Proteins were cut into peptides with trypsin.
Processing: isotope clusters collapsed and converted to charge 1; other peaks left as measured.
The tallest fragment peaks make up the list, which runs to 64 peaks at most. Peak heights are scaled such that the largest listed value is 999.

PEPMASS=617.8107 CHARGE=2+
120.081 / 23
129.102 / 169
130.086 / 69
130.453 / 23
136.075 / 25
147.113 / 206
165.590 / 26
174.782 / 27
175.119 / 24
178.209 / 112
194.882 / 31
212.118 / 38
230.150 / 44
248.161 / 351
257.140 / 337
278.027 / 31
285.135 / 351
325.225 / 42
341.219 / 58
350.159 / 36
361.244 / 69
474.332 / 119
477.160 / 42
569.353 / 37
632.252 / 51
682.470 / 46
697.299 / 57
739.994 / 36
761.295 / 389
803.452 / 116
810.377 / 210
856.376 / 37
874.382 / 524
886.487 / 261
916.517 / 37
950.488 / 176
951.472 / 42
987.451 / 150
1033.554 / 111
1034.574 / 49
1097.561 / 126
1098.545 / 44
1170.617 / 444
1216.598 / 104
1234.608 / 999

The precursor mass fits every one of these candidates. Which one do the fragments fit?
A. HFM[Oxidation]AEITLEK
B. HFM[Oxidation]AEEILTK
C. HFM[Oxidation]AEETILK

The answer is B.

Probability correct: 99%
Fragment annotation: 120.081 -> imm(F), 129.102 -> y_1-H2O, 130.086 -> y_1-NH3, 147.113 -> y_1, 230.150 -> y_2-H2O, 248.161 -> y_2, 257.140 -> a_2, 285.135 -> b_2, 361.244 -> y_3, 474.332 -> y_4, 632.252 -> b_5, 697.299 -> b_6-CH4SO, 761.295 -> b_6, 803.452 -> y_7, 810.377 -> b_7-CH4SO, 856.376 -> b_7-H2O, 874.382 -> b_7, 886.487 -> y_8-CH4SO, 950.488 -> y_8, 987.451 -> b_8, 1033.554 -> y_9-CH4SO, 1097.561 -> y_9, 1234.608 -> prec